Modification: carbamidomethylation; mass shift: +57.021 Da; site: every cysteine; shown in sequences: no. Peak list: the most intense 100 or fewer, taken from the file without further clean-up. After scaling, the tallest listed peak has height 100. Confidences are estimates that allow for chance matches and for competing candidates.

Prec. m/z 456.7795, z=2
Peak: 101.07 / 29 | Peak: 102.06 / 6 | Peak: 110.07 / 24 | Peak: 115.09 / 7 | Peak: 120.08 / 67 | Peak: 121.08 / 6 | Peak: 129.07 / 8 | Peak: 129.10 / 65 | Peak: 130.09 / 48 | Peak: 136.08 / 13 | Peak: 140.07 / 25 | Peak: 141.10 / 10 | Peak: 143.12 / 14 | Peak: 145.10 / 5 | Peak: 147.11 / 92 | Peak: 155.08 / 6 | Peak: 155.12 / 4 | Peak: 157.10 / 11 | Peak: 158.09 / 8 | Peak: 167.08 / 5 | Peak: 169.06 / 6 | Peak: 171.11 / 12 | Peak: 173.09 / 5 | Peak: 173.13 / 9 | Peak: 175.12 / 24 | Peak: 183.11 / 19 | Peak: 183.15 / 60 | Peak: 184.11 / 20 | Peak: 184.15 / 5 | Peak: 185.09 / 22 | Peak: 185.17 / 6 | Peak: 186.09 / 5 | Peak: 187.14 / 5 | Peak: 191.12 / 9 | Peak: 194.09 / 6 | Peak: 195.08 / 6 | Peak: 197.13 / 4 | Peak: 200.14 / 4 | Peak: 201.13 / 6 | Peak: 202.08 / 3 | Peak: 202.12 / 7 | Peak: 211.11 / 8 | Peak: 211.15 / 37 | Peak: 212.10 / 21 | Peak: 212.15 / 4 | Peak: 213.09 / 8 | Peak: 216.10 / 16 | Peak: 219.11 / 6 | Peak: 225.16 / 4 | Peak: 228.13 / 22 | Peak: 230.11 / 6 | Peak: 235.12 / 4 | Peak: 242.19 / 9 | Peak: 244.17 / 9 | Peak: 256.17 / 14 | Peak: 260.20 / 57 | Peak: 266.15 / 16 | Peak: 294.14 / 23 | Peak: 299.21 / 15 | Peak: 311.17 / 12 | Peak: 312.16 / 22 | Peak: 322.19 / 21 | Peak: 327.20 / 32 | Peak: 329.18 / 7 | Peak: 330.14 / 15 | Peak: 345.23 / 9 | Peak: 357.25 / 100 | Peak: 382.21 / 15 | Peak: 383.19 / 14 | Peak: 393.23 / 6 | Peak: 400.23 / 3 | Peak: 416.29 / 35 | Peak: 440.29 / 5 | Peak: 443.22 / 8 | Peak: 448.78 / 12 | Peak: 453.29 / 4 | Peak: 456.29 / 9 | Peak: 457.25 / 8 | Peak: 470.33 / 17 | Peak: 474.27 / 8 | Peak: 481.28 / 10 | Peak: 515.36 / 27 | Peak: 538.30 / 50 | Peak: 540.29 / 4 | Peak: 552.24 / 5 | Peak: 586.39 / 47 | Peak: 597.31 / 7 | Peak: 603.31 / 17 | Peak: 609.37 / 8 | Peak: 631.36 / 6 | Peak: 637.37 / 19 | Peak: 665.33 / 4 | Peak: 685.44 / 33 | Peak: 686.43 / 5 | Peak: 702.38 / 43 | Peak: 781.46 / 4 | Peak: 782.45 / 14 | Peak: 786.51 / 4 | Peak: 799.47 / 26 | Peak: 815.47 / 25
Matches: {"INSQLPLK": 0.98}
Modified residues: none; Chemical formula: C41H73N11O12; Calculated mass: 911.5440 Da; Mass error: +0.5 ppm; Bond coverage: 6 of 7; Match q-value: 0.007; Taxon: Rattus norvegicus
Identified fragments: y1+ = 147.11, y2+ = 260.20, y3+ = 357.25, y4+ = 470.33, y7+ = 799.47, b2+ = 228.13, b4+ = 443.22, y1-H2O+ = 129.10, y1-NH3+ = 130.09, y7-H2O+ = 781.46, y7-NH3+ = 782.45, b2-NH3+ = 211.11, b5-H2O+ = 538.30, a2+ = 200.14, internal-SQL-H2O = 311.17, internal-SQL = 329.18, immonium Q = 101.07

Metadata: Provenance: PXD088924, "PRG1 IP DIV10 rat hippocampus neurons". Organism(s): Rattus norvegicus. Experimental condition: material: primary hippocampal neurons, immunoprecipitate; time: 10 days in vitro. The sample was digested using trypsin. Instrument | Q Exactive HF-X. Processing: isotope clusters collapsed and converted to charge 1; other peaks left as measured.